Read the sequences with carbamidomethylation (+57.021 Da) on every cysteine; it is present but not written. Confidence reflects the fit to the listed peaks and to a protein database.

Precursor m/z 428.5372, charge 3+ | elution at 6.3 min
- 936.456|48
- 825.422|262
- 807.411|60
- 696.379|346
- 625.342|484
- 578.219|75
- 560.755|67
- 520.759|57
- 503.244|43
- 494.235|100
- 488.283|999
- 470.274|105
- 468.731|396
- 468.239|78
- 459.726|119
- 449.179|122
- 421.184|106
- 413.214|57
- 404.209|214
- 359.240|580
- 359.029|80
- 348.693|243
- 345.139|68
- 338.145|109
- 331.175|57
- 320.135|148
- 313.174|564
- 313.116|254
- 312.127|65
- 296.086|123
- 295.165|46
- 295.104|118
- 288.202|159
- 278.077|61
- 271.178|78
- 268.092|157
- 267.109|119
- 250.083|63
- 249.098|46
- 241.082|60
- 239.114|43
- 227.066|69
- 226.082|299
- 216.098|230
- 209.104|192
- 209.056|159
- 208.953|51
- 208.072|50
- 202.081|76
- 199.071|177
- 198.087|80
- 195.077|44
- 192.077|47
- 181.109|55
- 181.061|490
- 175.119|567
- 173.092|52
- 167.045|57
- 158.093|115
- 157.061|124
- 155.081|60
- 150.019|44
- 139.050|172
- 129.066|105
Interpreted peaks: {"y1 +R": 175.119, "y2 +I": 288.202, "y3 +A": 359.240, "y4 +E": 488.283, "y5 +H": 625.342, "y5++": 313.174, "y6 +A": 696.379, "y6++": 348.693, "y7 +E": 825.422, "y7++": 413.214, "y9++ +SQ": 520.759, "y1-NH3": 158.093, "y2-NH3": 271.178, "y4-H2O": 470.274, "y7-H2O": 807.411, "y7-H2O++": 404.209, "y8-NH3": 936.456, "y8-H2O++": 468.239, "y8-NH3++": 468.731, "b2-H2O": 226.082, "b2-NH3": 227.066, "b3-H2O": 313.116, "a2": 216.098, "internal-AH-CO": 181.109, "internal-NS": 202.081, "internal-AH": 209.104, "internal-HE-CO": 239.114, "internal-HE-H2O": 249.098, "internal-HE": 267.109, "internal-EAH-H2O": 320.135, "internal-EAH": 338.145, "internal-SQE": 345.139}
Likeliest peptide: ENSQEAHEAIR [confident, 99%]
Theoretical neutral mass: 1282.5902 Da; Mass error: -0.3 ppm; Matched intensity: 69%; Bond coverage: 8 of 10; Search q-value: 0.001; Order taken from the database: E1-N2, S3-Q4

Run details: The proteins underwent trypsin digestion. Spectra were acquired by HCD fragmentation; the instrument was Q Exactive HF.